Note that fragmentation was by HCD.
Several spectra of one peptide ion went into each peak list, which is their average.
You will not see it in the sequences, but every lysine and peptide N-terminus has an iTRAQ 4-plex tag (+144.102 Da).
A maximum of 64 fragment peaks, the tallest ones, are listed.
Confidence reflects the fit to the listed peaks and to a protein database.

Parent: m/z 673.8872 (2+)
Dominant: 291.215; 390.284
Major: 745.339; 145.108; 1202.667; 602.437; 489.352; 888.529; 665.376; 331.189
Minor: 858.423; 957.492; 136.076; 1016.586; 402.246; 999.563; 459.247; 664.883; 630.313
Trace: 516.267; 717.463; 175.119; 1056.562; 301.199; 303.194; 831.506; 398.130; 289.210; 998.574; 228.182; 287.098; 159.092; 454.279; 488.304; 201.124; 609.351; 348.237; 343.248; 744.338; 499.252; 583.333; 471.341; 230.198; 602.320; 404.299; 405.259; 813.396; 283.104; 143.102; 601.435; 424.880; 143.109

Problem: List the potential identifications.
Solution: WQGNDIVVK (prob. 0.99)

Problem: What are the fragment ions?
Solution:
291.215 y1
390.284 y2
745.339 b5
145.108 intact tag
602.437 y4
489.352 y3
888.529 y7
665.376 p-NH3²⁺
331.189 b1
858.423 b6
957.492 b7
1016.586 y8
999.563 y8-NH3
459.247 b2
664.883 p-H2O²⁺
630.313 b4
516.267 b3
717.463 y5
1056.562 b8
303.194 a1
831.506 y6
998.574 y8-H2O
287.098 GND internal
159.092 Imm-W
471.341 y3-H2O
602.320 a4